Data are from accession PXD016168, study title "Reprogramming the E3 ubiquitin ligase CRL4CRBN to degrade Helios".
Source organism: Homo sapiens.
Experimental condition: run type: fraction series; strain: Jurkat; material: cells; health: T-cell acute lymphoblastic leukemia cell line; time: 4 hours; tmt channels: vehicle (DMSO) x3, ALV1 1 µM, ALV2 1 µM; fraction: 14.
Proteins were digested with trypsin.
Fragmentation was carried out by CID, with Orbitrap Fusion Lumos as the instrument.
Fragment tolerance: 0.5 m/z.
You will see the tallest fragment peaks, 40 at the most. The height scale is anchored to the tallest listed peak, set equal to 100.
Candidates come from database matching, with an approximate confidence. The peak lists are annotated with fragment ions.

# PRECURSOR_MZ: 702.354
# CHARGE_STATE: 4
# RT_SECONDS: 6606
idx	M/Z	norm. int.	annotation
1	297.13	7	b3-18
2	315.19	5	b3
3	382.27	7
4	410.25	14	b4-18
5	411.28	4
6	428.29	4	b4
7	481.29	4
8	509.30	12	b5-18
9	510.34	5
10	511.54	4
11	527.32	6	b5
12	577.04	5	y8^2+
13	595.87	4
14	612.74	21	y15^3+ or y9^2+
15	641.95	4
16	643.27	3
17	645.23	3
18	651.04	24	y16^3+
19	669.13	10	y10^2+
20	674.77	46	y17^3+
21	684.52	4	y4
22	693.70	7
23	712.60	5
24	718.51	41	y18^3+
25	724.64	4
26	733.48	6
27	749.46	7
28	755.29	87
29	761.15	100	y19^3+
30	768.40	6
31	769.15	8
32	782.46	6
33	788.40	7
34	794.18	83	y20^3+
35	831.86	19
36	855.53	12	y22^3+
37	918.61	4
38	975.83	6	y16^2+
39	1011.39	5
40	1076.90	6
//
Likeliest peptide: ENALVQMADGNQAQLAMSHLNGHK[TMT6plex]
Probability: 0.99
Modified residues: a TMT 6/10/11-plex tag on K24
Theoretical neutral mass: 2805.3853 Da
Intensity explained: 65%
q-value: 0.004
Protein match: Polypyrimidine tract-binding protein 1 (PTBP1, P26599)
Taxon: Homo sapiens
Order not shown by the fragments: E1-N2, D9-Q14, L15-A16, M17-L20, N21-K24